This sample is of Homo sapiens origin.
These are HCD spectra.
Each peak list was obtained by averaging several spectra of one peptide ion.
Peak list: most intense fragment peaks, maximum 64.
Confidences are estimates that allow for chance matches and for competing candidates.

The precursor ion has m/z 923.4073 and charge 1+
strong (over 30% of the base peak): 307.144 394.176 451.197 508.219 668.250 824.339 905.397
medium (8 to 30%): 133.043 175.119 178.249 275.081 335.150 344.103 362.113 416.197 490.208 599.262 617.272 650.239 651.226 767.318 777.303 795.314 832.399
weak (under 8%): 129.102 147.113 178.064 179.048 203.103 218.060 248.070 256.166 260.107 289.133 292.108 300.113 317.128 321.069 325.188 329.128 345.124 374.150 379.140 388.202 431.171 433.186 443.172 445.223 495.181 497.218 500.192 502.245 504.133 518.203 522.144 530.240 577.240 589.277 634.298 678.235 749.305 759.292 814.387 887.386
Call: VGVC[Carbamidomethyl]GGSC[Carbamidomethyl]K
Match probability: 0.99
Modifications: carbamidomethylation on C4 and carbamidomethylation on C8 | Molecular formula: C35H62N12O13S2 | Species: Homo sapiens | Order not shown by the fragments: none
Peak annotations:
a2	129.102
imm C(cam)	133.043
y1	147.113
int. C[Carbamidomethyl]G	218.060
int. SC[Carbamidomethyl]	248.070
b3	256.166
int. VC[Carbamidomethyl]	260.107
int. C[Carbamidomethyl]GG	275.081
y2-H2O	289.133
y2	307.144
int. GVC[Carbamidomethyl]	317.128
int. C[Carbamidomethyl]GGS	362.113
int. GVC[Carbamidomethyl]G	374.150
a4	388.202
y3	394.176
b4	416.197
y4-H2O	433.186
y4	451.197
y5-H2O	490.208
a6	502.245
y5	508.219
b6	530.240
a7	589.277
b7-H2O	599.262
b7	617.272
y6-H2O	650.239
y6-NH3	651.226
y6	668.250
y7-H2O	749.305
b8-H2O	759.292
y7	767.318
b8	777.303
y8	824.339
precursor-H2O	905.397